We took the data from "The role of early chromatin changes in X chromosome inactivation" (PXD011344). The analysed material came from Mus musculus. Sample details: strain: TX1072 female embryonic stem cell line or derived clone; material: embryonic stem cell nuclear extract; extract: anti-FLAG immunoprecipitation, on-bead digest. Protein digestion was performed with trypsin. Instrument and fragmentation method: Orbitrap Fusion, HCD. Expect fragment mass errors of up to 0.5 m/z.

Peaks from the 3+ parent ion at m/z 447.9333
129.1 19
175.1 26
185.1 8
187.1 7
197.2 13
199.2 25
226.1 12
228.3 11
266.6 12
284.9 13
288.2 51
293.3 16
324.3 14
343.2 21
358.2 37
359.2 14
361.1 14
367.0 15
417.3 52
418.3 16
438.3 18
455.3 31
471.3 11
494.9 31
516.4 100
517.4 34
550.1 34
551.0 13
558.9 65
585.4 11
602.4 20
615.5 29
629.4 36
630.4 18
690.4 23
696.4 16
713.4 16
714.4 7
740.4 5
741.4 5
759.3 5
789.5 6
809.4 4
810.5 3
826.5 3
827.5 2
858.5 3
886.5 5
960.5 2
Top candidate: KTLQNQLVELR
Match confidence: 99%
Other contenders: none found
Precursor error: +0.4 ppm
Matched intensity: 47%
Cleavages seen: 8 of 10
Protein match: Microtubule-actin cross-linking factor 1, isoforms 1/2/3/4 (Macf1, Q9QXZ0)
Location: 4835-4845
Taxon: Mus musculus
Order not fixed by the main ion series: K1-L3
Peaks accounted for: 175.1 -> y1; 288.2 -> y2; 417.3 -> y3; 516.4 -> y4; 629.4 -> y5; 343.2 -> b3; 471.3 -> b4; 585.4 -> b5; 293.3 -> b5^2; 713.4 -> b6; 826.5 -> b7; 740.4 -> y6-NH3; 696.4 -> b6-NH3; 809.4 -> b7-NH3; 418.3 -> y3 isotope; 517.4 -> y4 isotope; 630.4 -> y5 isotope; 714.4 -> b6 isotope